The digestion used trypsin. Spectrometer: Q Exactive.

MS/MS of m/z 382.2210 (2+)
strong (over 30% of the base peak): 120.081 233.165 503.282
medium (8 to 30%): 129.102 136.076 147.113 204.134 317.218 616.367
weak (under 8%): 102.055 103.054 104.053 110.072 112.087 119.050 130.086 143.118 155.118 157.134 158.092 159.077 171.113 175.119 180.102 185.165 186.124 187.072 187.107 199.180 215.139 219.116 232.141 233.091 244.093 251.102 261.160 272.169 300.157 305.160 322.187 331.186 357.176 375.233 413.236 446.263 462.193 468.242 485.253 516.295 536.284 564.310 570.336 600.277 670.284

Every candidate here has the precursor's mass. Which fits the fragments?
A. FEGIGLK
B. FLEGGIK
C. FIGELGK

Pick C, FIGELGK. Compare the matched b and y ions: 3 for A, 5 for B and 7 for C.

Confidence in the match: firm, 99%
Identified fragments: immonium E 102.055; immonium F 120.081; y1-H2O 129.102; y1-NH3 130.086; IG-CO internal 143.118; y1 147.113; GE-CO internal 159.077; IG internal 171.113; y2-H2O 186.124; GE internal 187.072; y2-NH3 187.107; y2 204.134; a2 233.165; b2 261.160; IGE internal 300.157; y3 317.218; GELG internal 357.176; y4 446.263; y5 503.282; y6 616.367